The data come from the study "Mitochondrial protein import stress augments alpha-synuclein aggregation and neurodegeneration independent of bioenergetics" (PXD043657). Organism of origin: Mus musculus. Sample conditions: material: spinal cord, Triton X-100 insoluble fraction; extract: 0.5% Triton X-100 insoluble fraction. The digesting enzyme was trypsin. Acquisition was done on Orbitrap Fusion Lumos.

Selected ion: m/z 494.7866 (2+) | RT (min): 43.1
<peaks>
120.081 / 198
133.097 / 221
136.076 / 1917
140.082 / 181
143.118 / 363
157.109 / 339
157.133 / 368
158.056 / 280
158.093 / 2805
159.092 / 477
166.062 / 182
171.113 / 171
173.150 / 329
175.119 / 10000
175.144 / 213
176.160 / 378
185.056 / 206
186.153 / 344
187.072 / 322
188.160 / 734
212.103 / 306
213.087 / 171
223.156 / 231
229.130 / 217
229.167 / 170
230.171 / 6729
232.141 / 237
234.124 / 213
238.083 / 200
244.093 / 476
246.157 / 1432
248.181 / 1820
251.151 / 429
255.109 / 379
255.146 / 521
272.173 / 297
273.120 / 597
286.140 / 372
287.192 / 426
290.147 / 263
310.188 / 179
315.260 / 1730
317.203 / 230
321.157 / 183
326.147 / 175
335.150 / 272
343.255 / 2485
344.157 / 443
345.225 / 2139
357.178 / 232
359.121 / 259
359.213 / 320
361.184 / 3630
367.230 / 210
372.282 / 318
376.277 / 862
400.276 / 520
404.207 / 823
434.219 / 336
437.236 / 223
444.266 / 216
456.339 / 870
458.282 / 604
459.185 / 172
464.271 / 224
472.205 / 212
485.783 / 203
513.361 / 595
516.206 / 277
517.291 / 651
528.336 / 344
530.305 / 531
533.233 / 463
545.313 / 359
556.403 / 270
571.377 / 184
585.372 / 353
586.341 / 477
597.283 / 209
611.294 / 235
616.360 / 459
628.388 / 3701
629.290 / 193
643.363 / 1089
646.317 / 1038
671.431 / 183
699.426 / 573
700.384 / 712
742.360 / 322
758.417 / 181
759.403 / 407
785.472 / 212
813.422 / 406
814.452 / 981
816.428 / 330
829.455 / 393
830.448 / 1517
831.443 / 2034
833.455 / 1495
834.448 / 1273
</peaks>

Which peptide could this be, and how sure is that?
{"(tmt)-IIGDADR": "confident"}

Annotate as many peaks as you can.
143.12 = internal-IG-CO | 157.11 = y(1)-H2O | 158.09 = y(1)-NH3 | 171.11 = internal-IG | 175.12 = y(1) | 187.07 = internal-DA | 230.17 = intact tag | 244.09 = internal-GDA | 273.12 = y(2)-NH3 | 286.14 = internal-IGD | 290.15 = y(2) | 315.26 = a(1) | 343.26 = b(1) | 344.16 = y(3)-NH3 | 357.18 = internal-IGDA | 359.12 = internal-GDAD | 361.18 = y(3) | 456.34 = b(2) | 459.19 = y(4)-NH3 | 485.78 = p-H2O++ | 513.36 = b(3) | 516.21 = y(5)-NH3 | 533.23 = y(5) | 628.39 = b(4) | 629.29 = y(6)-NH3 | 646.32 = y(6) | 671.43 = a(5) | 699.43 = b(5) | 814.45 = b(6)

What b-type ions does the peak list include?
b1, b2, b3, b4, b5 and b6.

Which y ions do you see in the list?
y1, y2, y3, y5 and y6.

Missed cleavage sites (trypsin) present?
No site was missed.